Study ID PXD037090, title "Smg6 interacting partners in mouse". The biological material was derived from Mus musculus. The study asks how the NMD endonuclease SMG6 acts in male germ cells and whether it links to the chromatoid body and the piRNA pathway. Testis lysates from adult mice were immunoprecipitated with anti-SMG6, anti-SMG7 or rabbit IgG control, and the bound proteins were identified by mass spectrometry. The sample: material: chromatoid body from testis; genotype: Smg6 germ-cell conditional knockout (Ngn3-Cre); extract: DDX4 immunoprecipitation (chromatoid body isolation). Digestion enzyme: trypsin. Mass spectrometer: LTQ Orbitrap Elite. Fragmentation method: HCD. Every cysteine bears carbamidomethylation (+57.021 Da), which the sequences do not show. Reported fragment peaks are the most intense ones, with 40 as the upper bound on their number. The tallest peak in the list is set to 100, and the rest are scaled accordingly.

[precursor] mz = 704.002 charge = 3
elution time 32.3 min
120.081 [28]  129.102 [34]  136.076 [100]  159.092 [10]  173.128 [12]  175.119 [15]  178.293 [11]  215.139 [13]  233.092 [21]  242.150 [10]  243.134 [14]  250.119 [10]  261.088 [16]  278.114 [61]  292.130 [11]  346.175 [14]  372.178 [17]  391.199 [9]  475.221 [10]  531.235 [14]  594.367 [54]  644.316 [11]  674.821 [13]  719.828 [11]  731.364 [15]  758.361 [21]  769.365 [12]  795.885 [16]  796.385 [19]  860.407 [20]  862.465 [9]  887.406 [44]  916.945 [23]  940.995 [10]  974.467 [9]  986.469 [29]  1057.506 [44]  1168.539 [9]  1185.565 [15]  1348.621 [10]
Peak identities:
531.235 → y4
644.316 → y5
758.361 → y6
887.406 → y7
986.469 → y8
1057.506 → y9
1185.565 → y10
1348.621 → y11
674.821 → y11^2
731.364 → y12^2
795.885 → y13^2
860.407 → y14^2
916.945 → y15^2
278.114 → b2
391.199 → b3
129.102 → y1-H2O
1168.539 → y10-NH3
261.088 → b2-NH3
250.119 → a2
215.139 → LE-CO internal
243.134 → LE internal
292.130 → YQ internal
372.178 → LEE internal
136.076 → immonium Y
796.385 → y13^2 isotope
Top candidate: YNLEELYQAVENLCSHK
P(correct): 0.99
Competing matches: none
PTMs: only the fixed ones
Formula: C92H140N24O31S
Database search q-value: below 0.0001
Observed mass: 2108.984 Da